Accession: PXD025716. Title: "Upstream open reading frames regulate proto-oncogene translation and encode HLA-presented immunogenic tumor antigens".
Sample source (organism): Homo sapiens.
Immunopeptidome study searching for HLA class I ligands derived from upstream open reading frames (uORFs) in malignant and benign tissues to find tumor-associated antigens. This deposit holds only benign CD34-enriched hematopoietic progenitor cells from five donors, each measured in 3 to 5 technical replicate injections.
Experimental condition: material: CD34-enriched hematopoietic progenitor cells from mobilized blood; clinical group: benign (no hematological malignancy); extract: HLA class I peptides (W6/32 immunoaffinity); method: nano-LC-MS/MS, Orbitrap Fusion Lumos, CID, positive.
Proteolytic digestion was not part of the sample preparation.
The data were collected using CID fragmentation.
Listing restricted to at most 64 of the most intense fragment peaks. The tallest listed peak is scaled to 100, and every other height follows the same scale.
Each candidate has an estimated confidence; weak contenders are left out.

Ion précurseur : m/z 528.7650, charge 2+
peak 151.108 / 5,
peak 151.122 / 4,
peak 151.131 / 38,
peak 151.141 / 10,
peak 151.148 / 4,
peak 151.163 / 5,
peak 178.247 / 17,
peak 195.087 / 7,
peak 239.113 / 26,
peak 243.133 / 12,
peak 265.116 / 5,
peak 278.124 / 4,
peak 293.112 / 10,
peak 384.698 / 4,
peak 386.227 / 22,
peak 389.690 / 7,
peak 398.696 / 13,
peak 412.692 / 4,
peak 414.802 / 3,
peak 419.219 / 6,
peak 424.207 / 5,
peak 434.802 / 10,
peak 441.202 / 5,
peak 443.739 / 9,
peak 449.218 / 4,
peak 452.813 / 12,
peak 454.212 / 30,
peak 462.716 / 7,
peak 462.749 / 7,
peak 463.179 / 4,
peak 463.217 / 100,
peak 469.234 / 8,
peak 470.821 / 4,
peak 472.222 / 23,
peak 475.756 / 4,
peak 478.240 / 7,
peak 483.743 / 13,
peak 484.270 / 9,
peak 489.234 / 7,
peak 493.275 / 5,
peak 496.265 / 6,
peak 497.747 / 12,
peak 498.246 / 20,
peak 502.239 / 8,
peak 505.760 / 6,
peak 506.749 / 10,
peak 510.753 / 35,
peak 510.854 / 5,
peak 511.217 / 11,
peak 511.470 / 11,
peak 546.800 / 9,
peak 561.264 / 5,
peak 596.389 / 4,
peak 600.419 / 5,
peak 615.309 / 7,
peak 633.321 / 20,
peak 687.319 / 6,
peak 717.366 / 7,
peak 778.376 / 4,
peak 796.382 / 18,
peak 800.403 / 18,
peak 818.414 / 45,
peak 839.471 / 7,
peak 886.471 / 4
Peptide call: THTRHYEL (secure)
Chemical formula: C46H69N15O14
Monoisotopic mass: 1055.5148 Da
Mass error: +0.6 ppm
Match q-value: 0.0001
Precursor neutral mass: 1055.515 Da
Residues whose order the peaks leave open: none
Peaks accounted for: 239.113 is b2, 243.133 is y2-H2O, 265.116 is internal YE-CO, 293.112 is internal YE, 389.690 is b6-H2O++, 398.696 is b6++, 424.207 is y3, 454.212 is b7-H2O++, 463.217 is b7++, 469.234 is y7-H2O++, 478.240 is y7++, 496.265 is b4, 561.264 is y4, 615.309 is b5-H2O, 633.321 is b5, 717.366 is y5, 778.376 is b6-H2O, 796.382 is b6, 800.403 is y6-H2O, 818.414 is y6